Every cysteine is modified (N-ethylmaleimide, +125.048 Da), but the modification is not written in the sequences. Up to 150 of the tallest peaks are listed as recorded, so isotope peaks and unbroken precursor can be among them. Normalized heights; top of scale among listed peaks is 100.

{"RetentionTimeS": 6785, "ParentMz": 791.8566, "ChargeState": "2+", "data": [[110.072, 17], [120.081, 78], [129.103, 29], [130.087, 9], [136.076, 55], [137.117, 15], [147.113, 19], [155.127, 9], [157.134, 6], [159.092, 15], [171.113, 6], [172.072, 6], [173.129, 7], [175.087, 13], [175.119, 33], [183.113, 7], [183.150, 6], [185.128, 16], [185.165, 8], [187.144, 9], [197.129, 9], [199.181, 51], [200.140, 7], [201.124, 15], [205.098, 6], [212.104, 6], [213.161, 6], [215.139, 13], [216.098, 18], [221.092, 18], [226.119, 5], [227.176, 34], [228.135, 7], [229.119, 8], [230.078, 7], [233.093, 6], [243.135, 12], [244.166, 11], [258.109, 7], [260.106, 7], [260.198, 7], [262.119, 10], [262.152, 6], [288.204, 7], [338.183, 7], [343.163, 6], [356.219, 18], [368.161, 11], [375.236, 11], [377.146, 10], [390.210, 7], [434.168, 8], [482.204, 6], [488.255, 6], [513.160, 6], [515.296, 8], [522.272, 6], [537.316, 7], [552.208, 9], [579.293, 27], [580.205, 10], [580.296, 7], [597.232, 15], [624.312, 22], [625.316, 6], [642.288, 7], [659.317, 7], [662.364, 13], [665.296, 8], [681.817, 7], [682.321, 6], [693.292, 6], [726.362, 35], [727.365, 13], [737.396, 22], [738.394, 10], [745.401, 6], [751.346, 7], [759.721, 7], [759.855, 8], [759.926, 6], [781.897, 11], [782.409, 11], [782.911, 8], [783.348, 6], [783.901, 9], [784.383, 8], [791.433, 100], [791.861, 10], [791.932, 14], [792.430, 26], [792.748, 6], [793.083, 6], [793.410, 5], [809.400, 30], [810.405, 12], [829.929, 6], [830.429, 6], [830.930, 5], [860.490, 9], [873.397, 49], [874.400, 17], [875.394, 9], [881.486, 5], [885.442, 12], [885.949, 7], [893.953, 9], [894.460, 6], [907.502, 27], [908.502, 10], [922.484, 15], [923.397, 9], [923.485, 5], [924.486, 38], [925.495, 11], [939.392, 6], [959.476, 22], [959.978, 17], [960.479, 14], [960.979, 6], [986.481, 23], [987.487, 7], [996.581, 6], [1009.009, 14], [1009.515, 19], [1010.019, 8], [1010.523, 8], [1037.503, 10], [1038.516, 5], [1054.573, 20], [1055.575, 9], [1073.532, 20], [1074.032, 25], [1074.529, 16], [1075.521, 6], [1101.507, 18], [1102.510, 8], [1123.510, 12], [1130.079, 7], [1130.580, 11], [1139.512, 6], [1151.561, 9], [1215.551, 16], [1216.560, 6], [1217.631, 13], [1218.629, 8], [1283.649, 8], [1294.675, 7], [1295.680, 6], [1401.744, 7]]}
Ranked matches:
  YGFNDIM[Oxidation]FGM[Oxidation]SIR: confident
PTMs: oxidation on M7 and oxidation on M10
Molecular formula: C70H103N17O21S2
Monoisotopic mass: 1581.6956 Da
Precursor mass error: +1.9 ppm
Explained intensity: 33%
Cleavages seen: 11 of 12
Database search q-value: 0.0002
Protein: LD31822p (Nepl3, Q9VMU6)
Position in protein: 146-158
Taxon: Drosophila melanogaster
Neutral mass: 1581.699 Da
Residues whose order the peaks leave open: Y1-G2
Peaks accounted for:
y1	175.119
y2	288.204
y3	375.236
y4	522.272
y5	579.293
y6	726.362
y7	873.397
y8	986.481
y9	1101.507
y10	1215.551
y11^2	681.817
b2	221.092
b3	368.161
b4	482.204
b5	597.232
y5-64	515.296
y6-64	662.364
y7-64	809.400
y8-64	922.484
y10-64	1151.561
b5-17	580.205
b6-17	693.292
parent-64^2	759.855
parent-17^2	783.348
parent^2	791.861
NDI internal	343.163
FND internal	377.146
GFND internal	434.168
Imm-F	120.081
Imm-Y	136.076
y5 13C	580.296
y11^2 13C	682.321
y6 13C	727.365
y7-64 13C	810.405
y7 13C	874.400
y8-64 13C	923.485
y8 13C	987.487
y9 13C	1102.510
y10 13C	1216.560

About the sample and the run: Sample organism: Drosophila melanogaster. Experimental condition: strain: S2R+; material: cells; silac mix: Hakai knockdown (heavy) vs lacZ control knockdown (light), forward. Protein digestion was performed with trypsin. Peptides were fragmented with HCD and the spectra were recorded on Q Exactive Plus.